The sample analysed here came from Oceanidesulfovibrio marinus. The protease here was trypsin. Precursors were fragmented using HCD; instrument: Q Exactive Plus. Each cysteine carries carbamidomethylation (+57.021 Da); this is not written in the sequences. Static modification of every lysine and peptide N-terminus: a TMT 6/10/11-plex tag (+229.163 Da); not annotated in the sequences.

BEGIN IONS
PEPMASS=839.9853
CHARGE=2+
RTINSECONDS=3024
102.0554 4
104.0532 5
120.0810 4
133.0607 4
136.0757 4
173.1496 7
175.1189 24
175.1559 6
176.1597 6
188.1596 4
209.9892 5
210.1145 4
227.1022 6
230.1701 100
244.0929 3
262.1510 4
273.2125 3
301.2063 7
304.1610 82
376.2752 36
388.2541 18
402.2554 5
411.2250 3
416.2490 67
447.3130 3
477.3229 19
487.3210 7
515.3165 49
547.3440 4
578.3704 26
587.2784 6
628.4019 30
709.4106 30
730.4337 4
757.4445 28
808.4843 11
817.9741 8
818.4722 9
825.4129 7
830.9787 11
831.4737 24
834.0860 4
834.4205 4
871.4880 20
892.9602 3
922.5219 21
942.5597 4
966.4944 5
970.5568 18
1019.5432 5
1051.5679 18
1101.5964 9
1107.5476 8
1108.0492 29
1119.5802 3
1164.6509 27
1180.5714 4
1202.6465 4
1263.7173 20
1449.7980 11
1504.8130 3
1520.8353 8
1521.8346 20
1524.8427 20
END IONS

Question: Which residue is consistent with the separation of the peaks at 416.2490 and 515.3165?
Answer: The difference is 99.0675, which corresponds to valine (V), residue mass 99.0684.

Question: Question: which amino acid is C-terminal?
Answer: K, that is, lysine.

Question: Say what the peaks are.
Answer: 376.2752 -> y1, 477.3229 -> y2, 578.3704 -> y3, 709.4106 -> y4, 808.4843 -> y5, 922.5219 -> y6, 1051.5679 -> y7, 1164.6509 -> y8, 1263.7173 -> y9, 416.2490 -> b1, 515.3165 -> b2, 628.4019 -> b3, 757.4445 -> b4, 871.4880 -> b5, 970.5568 -> b6, 1101.5964 -> b7, 1202.6465 -> b8, 388.2541 -> a1, 487.3210 -> a2, 942.5597 -> a6, 830.9787 -> parent-H2O^2, 831.4737 -> parent-NH3^2, 244.0929 -> internal EN, 102.0554 -> E immonium, 104.0532 -> M immonium, 230.1701 -> whole tag

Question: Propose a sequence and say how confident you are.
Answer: {"WVLENVMTTK": "firm"}